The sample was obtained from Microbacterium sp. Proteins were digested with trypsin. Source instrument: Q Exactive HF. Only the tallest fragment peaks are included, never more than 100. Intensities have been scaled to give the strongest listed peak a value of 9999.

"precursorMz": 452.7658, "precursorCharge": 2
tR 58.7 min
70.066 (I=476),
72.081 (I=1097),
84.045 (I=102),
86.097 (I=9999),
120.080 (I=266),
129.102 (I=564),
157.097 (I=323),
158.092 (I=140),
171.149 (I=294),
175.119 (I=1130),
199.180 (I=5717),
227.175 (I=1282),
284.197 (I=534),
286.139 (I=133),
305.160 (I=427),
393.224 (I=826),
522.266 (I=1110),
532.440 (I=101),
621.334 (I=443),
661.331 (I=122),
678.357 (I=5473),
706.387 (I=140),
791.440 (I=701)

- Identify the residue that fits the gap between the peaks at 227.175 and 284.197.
  Gap 57.022: glycine (G), residue mass 57.021.

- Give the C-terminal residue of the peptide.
  Arginine (R)

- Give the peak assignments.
  y1 +R at 175.119; y3 +AF at 393.224; y4 +E at 522.266; y5 +V at 621.334; y6 +G at 678.357; y7 +L at 791.440; b2 +LL at 227.175; b3 +G at 284.197; y1-NH3 at 158.092; y2-NH3 at 305.160; y6-NH3 at 661.331; a2 at 199.180; internal GV-CO at 129.102; internal GV at 157.097; internal GVE at 286.139; V immonium at 72.081; E-H2O immonium at 84.045; L/I immonium at 86.097; F immonium at 120.080

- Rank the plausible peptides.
  LLGVEAFR [99%]

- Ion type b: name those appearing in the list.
  b2 and b3.